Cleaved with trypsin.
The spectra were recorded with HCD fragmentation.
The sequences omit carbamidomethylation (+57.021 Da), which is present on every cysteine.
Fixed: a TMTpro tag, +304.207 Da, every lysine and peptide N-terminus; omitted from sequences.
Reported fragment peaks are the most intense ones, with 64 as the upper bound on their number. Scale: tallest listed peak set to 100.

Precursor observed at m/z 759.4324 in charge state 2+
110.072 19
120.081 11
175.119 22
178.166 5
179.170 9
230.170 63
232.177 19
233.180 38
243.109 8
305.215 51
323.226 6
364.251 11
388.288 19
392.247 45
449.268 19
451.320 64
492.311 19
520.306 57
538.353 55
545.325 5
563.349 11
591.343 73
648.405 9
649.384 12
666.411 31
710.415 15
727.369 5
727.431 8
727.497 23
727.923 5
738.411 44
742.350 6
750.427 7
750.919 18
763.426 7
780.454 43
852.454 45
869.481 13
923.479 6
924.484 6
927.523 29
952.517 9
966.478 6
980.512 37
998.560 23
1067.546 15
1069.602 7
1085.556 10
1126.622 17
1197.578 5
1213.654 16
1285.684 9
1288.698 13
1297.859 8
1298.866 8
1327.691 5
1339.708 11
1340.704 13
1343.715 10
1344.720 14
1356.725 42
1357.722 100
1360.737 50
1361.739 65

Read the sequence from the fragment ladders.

Taking the precursor at m/z 759.4324 with its charge of 2+, we get a neutral mass of 1516.850 Da.

y series read C-terminus first; origin at water plus a proton (19.018):
y1 451.320: +432.302 = K(+304.21)
y2 538.353: +87.033 = S
y3 666.411: +128.058 = Q
y4 780.454: +114.043 = N
y5 927.523: +147.069 = F
y6 998.560: +71.037 = A
y7 1069.602: +71.042 = A
y8 1126.622: +57.020 = G
Gap from the last y ion to MH+: 391.24 = S with the terminal +304.21

Series: b; read from: N-terminus; start: a proton (1.007):
b1 392.247: +391.240 = S with the terminal +304.21
b2 449.268: +57.021 = G
b3 520.306: +71.038 = A
b4 591.343: +71.037 = A
b5 738.411: +147.068 = F
b6 852.454: +114.043 = N
b7 980.512: +128.058 = Q
b8 1067.546: +87.034 = S
Final b -> MH+ less water: 432.30 = K(+304.21)

The matching sequence is SGAAFNQSK, which has a calculated mass of 1516.849 Da.

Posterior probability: 99%
Annotation:
451.32 y1
538.35 y2
666.41 y3
780.45 y4
927.52 y5
998.56 y6
1069.60 y7
1126.62 y8
392.25 b1
449.27 b2
520.31 b3
591.34 b4
738.41 b5
852.45 b6
980.51 b7
1067.55 b8
648.41 y3-H2O
649.38 y3-NH3
763.43 y4-NH3
364.25 a1
492.31 a3
563.35 a4
710.42 a5
952.52 a7
750.43 p-H2O++
750.92 p-NH3++
243.11 int(NQ)
120.08 immonium F
305.22 cleaved tag